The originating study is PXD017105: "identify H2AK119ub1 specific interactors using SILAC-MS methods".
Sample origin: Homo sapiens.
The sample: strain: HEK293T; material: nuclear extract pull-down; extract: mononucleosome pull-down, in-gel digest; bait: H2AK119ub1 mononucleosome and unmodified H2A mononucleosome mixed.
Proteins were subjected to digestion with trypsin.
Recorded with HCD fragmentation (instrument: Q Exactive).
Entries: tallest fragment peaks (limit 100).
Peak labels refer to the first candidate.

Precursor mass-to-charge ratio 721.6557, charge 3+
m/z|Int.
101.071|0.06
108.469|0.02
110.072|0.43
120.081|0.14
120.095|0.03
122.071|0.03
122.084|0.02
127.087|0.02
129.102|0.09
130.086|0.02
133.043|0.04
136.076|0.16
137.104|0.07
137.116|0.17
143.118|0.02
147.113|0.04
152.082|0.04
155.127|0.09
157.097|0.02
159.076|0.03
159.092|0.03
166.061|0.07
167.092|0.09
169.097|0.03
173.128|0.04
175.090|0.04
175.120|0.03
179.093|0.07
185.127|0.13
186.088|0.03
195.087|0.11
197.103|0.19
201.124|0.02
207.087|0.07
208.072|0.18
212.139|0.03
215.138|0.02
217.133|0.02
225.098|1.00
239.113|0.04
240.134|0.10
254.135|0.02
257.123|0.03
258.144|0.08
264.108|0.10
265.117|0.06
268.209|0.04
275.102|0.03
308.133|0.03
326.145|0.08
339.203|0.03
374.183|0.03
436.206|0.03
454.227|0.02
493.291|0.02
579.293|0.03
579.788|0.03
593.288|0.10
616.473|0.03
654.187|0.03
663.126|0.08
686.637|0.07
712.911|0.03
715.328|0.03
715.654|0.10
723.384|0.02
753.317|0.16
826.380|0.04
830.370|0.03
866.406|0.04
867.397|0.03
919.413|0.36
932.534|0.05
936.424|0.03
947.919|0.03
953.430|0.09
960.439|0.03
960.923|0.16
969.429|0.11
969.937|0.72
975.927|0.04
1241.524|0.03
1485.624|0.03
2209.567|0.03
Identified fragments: immonium Q at 101.071, immonium H at 110.072, immonium F at 120.081, immonium C(cam) at 133.043, immonium Y at 136.076, internal TG at 159.076, internal SL-CO at 173.128, y1+ at 185.127, a2+ at 197.103, internal SL at 201.124, b2-H2O+ at 207.087, b2+ at 225.098, internal HT at 239.113, b3-H2O+ at 308.133, b3+ at 326.145, internal TGER(+10) at 454.227, y5+ at 593.288, p-H2O+++ at 715.654, y6+ at 753.317, y13++ at 826.380, y7+ at 866.406, y15++ at 919.413, y8+ at 953.430, y16-H2O++ at 960.923, y16++ at 969.937, y10+ at 1241.524
Leading candidate: SHTGER(+10)PFQC(cam)SLC(cam)SYASR(+10), probability 0.99
Mods: a heavy SILAC label on R6, carbamidomethylation on C10, carbamidomethylation on C13 and a heavy SILAC label on R18
Source protein: Transcriptional repressor CTCF (CTCF, P49711)
Location: 372-389